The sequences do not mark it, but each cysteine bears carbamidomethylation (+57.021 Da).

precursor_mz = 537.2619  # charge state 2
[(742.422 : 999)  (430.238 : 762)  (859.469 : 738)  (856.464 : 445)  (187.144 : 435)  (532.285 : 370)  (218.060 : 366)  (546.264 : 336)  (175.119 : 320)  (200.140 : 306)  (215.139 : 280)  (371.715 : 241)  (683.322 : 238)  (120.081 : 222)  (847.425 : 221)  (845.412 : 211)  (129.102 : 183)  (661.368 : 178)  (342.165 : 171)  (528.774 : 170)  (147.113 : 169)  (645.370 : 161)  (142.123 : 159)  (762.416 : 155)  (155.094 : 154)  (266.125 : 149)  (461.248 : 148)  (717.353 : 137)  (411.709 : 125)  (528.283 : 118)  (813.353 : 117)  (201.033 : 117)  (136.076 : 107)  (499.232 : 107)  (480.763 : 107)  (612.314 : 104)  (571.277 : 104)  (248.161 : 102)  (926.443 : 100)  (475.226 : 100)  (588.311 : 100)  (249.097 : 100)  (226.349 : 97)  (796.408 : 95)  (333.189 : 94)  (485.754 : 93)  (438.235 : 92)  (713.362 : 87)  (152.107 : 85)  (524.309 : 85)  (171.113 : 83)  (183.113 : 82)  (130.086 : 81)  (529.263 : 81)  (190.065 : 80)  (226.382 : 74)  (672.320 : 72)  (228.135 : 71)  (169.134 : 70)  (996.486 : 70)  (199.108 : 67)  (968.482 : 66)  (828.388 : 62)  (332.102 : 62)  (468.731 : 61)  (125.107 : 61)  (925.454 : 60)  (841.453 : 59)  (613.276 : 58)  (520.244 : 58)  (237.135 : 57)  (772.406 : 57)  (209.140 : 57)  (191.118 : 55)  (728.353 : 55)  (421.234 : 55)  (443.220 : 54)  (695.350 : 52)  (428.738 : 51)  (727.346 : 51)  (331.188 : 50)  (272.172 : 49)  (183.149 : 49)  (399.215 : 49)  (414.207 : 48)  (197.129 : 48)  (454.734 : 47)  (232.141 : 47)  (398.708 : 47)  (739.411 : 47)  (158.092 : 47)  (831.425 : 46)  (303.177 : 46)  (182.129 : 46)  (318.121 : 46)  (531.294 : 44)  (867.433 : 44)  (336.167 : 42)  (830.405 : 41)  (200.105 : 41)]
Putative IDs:
#1 GCNPLAQTGR 99%
Modifications: only the fixed ones
Molecular formula: C42H72N16O15S
Calculated monoisotopic mass: 1072.5084 Da
Mass error: +0.8 ppm
Cleavages seen: 8 of 9
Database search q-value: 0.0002
Protein match: Rhophilin-2 (RHPN2, Q8IUC4)
Protein's organism: Homo sapiens
Precursor neutral mass: 1072.509 Da
Peaks accounted for: 158.09 y1-NH3 | 175.12 y1 | 190.07 a2 | 218.06 b2 | 232.14 y2 | 332.10 b3 | 333.19 y3 | 371.72 y7^2 | 428.74 y8^2 | 461.25 y4 | 532.29 y5 | 613.28 b6 | 645.37 y6 | 742.42 y7 | 856.46 y8
Probably co-isolated: HQAFEAELHANADR (3+, m/z 536.92): 266.13 b2 | 475.23 y4 | 546.26 y5 | 683.32 y6 | 796.41 y7 | 813.35 b7 | 925.45 y8 | 926.44 b8 | 996.49 y9

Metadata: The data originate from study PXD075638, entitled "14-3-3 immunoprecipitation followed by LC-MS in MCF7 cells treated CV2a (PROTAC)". The sample was taken from Homo sapiens. Experimental condition: strain: MCF7; material: cells; extract: pan-14-3-3 immunoprecipitation. Protease: trypsin. Fragmentation: HCD; instrument: Orbitrap Exploris 480.